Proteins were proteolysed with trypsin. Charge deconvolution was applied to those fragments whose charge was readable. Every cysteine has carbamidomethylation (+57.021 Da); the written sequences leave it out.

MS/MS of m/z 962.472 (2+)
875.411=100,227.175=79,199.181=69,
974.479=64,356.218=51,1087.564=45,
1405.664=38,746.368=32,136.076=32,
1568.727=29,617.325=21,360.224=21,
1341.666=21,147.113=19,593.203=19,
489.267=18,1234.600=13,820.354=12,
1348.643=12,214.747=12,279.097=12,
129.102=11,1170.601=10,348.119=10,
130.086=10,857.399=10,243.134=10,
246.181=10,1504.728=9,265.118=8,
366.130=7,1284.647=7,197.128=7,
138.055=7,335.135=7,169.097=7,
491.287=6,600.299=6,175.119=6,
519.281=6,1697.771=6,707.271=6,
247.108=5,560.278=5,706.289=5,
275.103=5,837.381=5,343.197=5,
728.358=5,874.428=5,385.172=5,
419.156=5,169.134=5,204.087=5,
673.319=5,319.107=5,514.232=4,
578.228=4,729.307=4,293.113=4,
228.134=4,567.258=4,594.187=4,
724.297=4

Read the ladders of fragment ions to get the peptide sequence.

The precursor ion at m/z 962.472 carries charge 2+, so its neutral mass is 1922.929 Da.

y ladder as read from the C-terminus, with water plus a proton (19.018) as the base:
y1 147.113: +128.095 = K
y2 246.181: +99.068 = V
y3 360.224: +114.043 = N
y4 489.267: +129.043 = E
y5 617.325: +128.058 = Q
y6 746.368: +129.043 = E
y7 875.411: +129.043 = tentatively E
y8 974.479: +99.068 = V
y9 1087.564: +113.085 = L/I
y10 1234.600: +147.036 = M(+15.99)
y11 1348.643: +114.043 = N
y12 1405.664: +57.021 = G
y13 1568.727: +163.063 = Y
y14 1697.771: +129.044 = E
End of the y ladder to MH+: 226.17 = tentatively L/I + L/I

b series, N-terminal residue first, counted from a proton (1.007):
b2 227.175: +226.168 = tentatively L/I + L/I
b3 356.218: +129.043 = E
b4 519.281: +163.063 = Y
b 837.381: +318.100 = a gap, left open

From these steps alone: (226.168 Da)EYGNM[Oxidation]LV(129.043 Da)EQENVK. L is written for L/I.

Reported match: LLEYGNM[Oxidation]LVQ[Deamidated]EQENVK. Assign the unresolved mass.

The gap of 226.168 is LL, calculated 226.168.
The gap of 129.043 is Q[Deamidated], calculated 129.043.
Total: 1922.930 Da calculated, 1922.929 Da from the precursor.

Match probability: 99%
Labelled peaks: 147.113 y1 | 246.181 y2 | 360.224 y3 | 489.267 y4 | 617.325 y5 | 746.368 y6 | 875.411 y7 | 974.479 y8 | 1087.564 y9 | 1234.600 y10 | 1348.643 y11 | 1405.664 y12 | 1568.727 y13 | 1697.771 y14 | 227.175 b2 | 356.218 b3 | 519.281 b4 | 837.381 b7 | 129.102 y1-H2O | 130.086 y1-NH3 | 343.197 y3-NH3 | 600.299 y5-NH3 | 728.358 y6-H2O | 857.399 y7-H2O | 1170.601 y10-CH4SO | 1284.647 y11-CH4SO | 1341.666 y12-CH4SO | 1504.728 y13-CH4SO | 673.319 b6-NH3 | 820.354 b7-NH3 | 199.181 a2 | 491.287 a4 | 243.134 LE internal | 265.118 EY-CO internal | 275.103 EY-H2O internal | 293.113 EY internal | 319.107 GNM[Oxidation] internal | 335.135 YGN internal | 136.076 imm(Y)